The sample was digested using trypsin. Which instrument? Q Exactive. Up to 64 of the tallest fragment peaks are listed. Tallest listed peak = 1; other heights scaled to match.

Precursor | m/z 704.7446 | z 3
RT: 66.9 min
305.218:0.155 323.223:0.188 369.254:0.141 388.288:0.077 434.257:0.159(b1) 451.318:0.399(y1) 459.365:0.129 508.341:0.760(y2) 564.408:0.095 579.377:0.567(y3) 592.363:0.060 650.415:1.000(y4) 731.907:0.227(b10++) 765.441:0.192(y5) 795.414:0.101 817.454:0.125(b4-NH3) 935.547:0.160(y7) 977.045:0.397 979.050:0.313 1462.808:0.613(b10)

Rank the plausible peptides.
1. [+304.2071]-EMRILMVGLDAAGK[+304.2071] - very high, 99%

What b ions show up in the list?
b1 and b10.